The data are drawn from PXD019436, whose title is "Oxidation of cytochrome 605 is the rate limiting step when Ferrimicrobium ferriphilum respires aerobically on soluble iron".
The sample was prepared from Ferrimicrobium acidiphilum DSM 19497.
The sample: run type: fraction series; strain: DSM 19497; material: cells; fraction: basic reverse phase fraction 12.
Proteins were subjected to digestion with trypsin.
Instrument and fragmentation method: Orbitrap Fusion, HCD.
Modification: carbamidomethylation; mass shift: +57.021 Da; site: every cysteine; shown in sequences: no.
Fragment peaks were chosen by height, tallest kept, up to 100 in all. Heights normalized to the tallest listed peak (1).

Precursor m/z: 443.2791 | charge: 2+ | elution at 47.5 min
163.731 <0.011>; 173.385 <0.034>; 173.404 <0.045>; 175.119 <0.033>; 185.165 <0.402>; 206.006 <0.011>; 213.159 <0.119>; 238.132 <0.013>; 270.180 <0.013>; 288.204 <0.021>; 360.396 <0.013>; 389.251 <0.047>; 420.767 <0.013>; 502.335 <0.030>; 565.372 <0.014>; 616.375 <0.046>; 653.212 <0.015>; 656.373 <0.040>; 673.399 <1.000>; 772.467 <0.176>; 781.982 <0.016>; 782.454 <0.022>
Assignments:
- 175.119: y1 +R
- 288.204: y2 +I
- 389.251: y3 +T
- 502.335: y4 +L
- 616.375: y5 +N
- 673.399: y6 +G
- 772.467: y7 +V
- 213.159: b2 +LV
- 270.180: b3 +G
- 656.373: y6-NH3
- 185.165: a2
Sequences that fit: {"LVGNLTIR": "99%"}
Chemical formula: C39H72N12O11
Mass error: -0.8 ppm
Intensity explained: 90%